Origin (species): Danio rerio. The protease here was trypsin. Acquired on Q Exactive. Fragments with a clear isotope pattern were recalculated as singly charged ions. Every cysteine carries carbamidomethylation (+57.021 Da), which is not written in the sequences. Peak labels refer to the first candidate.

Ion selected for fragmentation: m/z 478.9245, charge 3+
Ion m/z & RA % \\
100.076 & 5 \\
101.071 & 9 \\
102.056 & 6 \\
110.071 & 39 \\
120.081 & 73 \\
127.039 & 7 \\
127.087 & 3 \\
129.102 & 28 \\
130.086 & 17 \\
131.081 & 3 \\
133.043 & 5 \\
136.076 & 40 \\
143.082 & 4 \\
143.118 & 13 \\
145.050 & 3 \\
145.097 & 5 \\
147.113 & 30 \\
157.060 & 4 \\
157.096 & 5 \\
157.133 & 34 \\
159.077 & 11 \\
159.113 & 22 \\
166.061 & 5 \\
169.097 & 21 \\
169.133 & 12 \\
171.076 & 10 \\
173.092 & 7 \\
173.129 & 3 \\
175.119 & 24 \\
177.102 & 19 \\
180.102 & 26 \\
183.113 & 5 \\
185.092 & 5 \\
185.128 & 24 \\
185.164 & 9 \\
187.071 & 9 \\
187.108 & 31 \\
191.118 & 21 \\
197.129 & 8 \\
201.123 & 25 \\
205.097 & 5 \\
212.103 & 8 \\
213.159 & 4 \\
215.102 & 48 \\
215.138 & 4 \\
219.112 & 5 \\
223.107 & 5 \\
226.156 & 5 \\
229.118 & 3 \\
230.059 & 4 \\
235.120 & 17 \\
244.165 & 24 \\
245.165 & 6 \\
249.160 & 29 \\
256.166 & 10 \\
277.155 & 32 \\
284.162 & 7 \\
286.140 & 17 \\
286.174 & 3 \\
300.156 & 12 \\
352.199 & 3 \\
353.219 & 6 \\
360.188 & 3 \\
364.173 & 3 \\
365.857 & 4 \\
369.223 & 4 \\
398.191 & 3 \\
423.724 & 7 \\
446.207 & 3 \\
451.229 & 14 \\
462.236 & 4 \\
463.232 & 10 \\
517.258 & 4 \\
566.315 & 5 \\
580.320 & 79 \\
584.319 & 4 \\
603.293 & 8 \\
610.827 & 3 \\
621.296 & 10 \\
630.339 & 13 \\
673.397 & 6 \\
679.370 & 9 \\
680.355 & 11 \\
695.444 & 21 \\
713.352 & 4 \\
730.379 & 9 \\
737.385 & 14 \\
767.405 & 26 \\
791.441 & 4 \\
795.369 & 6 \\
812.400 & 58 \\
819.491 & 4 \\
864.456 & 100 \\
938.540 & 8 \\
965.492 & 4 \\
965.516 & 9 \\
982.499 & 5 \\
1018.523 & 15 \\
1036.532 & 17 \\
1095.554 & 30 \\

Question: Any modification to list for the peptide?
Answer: No.

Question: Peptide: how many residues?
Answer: Residues: 14.

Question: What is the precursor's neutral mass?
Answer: From (m/z − 1.00728) × 3 we get 1433.752 Da.

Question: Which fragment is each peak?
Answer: 147.113 (y1 +K) | 244.165 (y2 +P) | 517.258 (y5 +DGT) | 630.339 (y6 +L) | 767.405 (y7 +H) | 864.456 (y8 +P) | 1036.532 (y10 +AT) | 215.102 (b2 +VD) | 286.140 (b3 +A) | 129.102 (y1-H2O) | 130.086 (y1-NH3) | 226.156 (y2-H2O) | 423.724 (y8-H2O++) | 1018.523 (y10-H2O) | 566.315 (y11-H2O++) | 187.108 (a2) | 256.166 (internal-AIA) | 286.174 (internal-IAT) | 300.156 (internal-DAI) | 463.232 (internal-PHLD) | 621.296 (internal-PHLDGT) | 110.071 (imm H)

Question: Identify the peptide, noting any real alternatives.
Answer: VDAIATPHLDGTPK (99%)